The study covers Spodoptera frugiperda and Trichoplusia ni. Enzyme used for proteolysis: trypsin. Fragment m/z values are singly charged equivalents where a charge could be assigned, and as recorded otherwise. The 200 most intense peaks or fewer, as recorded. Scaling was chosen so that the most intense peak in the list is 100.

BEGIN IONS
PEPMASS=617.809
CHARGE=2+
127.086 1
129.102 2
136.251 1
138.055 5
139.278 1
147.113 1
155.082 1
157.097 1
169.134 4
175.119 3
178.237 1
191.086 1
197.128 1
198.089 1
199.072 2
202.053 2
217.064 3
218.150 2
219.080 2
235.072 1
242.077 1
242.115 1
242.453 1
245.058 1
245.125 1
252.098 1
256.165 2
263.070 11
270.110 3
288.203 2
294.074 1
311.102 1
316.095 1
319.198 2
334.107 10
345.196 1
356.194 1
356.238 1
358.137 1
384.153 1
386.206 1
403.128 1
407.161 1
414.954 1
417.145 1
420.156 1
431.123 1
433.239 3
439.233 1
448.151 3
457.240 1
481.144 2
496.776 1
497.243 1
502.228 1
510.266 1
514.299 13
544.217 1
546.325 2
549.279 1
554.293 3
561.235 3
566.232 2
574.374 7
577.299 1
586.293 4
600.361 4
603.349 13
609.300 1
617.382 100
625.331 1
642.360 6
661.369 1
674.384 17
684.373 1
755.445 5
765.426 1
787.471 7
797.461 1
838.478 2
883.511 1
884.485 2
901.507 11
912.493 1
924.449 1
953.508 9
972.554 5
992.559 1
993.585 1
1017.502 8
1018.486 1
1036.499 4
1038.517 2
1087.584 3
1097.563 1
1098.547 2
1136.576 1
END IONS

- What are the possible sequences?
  {"M[+15.9949]DANLAGLNTAK": 0.99}

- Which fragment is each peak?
  129.102 is y1-H2O | 147.113 is y1 | 199.072 is b2-CH4SO | 218.150 is y2 | 235.072 is a2 | 245.058 is b2-H2O | 263.070 is b2 | 270.110 is b3-CH4SO | 316.095 is b3-H2O | 319.198 is y3 | 334.107 is b3 | 356.194 is int NLAG | 384.153 is b4-CH4SO | 386.206 is int GLNT | 420.156 is a4 | 431.123 is b4-NH3 | 433.239 is y4 | 448.151 is b4 | 546.325 is y5 | 561.235 is b5 | 603.349 is y6 | 609.300 is parent-NH3^2 | 674.384 is y7 | 787.471 is y8 | 884.485 is y9-NH3 | 901.507 is y9 | 972.554 is y10 | 1087.584 is y11

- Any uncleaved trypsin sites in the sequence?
  None present.

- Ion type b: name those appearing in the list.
  b2, b3, b4 and b5.